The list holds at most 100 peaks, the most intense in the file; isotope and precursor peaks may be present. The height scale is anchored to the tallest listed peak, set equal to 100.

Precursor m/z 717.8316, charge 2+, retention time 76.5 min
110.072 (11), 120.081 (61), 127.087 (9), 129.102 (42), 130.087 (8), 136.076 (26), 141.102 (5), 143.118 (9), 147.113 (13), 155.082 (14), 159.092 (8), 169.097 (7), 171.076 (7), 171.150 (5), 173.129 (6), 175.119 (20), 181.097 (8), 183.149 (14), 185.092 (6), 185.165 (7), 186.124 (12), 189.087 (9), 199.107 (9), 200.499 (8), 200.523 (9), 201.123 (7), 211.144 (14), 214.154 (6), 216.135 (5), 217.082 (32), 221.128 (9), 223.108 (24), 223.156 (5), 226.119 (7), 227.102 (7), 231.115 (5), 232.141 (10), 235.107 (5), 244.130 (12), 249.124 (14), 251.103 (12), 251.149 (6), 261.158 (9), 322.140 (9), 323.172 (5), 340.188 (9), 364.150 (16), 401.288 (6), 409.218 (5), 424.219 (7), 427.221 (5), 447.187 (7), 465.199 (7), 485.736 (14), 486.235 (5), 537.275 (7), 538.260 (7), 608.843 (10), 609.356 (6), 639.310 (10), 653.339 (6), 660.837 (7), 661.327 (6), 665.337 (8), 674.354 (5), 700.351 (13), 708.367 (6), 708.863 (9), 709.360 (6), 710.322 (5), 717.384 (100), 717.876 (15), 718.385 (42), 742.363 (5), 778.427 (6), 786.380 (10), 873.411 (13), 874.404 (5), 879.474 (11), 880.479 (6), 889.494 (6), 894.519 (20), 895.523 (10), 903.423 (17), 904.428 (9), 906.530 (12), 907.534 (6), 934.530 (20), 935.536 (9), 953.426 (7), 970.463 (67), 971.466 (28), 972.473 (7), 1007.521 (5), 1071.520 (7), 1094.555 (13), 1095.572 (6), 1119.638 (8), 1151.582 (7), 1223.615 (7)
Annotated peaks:
- y1, 147.113
- y3, 261.158
- y4, 424.219
- y5, 538.260
- y6, 639.310
- y7, 786.380
- y8, 873.411
- y9, 970.463
- y9^2, 485.736
- y10, 1071.520
- b2, 217.082
- b3, 364.150
- b4, 465.199
- y1-H2O, 129.102
- y1-NH3, 130.087
- y2-H2O, 186.124
- y3-NH3, 244.130
- b4-H2O, 447.187
- a2, 189.087
- immonium F, 120.081
- immonium Y, 136.076
- y9^2 M+1, 486.235
- y9 M+1, 971.466
- y9 M+2, 972.473
Hits:
#1 TDFTPSFTNYGGK	99%
Elemental formula: C65H91N15O22 | Monoisotopic mass: 1433.6463 Da | Share of listed intensity explained: 36% | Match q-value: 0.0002 | Protein: Uncharacterized protein (GEV33_012393, A0A8J6L939) | Organism: Tenebrio molitor | Neutral mass: 1433.649 Da | Residues whose order the peaks leave open: T1-D2

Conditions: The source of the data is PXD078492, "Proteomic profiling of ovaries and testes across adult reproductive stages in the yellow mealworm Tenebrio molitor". The biological source of the sample is Tenebrio molitor. Sample conditions: material: ovary; time: 1 days post-eclosion. Proteins were digested with trypsin. These are HCD spectra acquired on Q Exactive HF.